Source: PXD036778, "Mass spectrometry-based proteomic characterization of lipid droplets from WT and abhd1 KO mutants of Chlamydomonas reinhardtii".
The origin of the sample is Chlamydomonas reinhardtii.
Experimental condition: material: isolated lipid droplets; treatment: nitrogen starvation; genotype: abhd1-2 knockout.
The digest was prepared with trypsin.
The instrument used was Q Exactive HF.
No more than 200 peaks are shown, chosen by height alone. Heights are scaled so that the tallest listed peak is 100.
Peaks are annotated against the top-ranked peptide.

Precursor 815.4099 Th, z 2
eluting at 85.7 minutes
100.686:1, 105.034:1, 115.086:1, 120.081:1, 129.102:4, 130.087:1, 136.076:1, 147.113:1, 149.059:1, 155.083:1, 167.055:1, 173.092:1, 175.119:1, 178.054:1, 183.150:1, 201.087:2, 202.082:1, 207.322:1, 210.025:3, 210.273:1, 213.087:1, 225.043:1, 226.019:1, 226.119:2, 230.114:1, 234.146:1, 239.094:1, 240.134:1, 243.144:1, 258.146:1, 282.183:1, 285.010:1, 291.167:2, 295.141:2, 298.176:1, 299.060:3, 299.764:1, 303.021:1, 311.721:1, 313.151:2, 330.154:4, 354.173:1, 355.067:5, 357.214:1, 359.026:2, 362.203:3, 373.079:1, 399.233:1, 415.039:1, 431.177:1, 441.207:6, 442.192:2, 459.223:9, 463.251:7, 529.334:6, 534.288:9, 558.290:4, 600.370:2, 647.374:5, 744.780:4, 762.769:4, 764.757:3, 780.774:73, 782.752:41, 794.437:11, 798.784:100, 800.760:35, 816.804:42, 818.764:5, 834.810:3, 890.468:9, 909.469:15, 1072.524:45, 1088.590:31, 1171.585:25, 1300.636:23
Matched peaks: y1 = 147.113 | y2 = 234.146 | y3 = 291.167 | y4 = 362.203 | y5 = 463.251 | y6 = 534.288 | y7 = 647.374 | y8 = 794.437 | y9 = 909.469 | y10 = 1072.524 | y11 = 1171.585 | y12 = 1300.636 | b2 = 202.082 | b4 = 459.223 | b5 = 558.290 | y1-H2O = 129.102 | y1-NH3 = 130.087 | b3-NH3 = 313.151 | b4-H2O = 441.207 | b4-NH3 = 442.192 | int(TAG) = 230.114 | int(KEV) = 357.214 | imm F = 120.081 | imm Y = 136.076
Proposed sequence: SNKEVYDFLATAGSK
How sure: secure, 99%
Not ruled out: none close
Modified residues: none; Calculated mass: 1628.8046 Da; Matched intensity: 31%; Bond coverage: 13 of 14; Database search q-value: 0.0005; Protein: Aconitate hydratase, mitochondrial (CHLRE_01g042750v5, A0A2K3E7I5); Taxon: Chlamydomonas reinhardtii; Precursor neutral mass: 1628.805 Da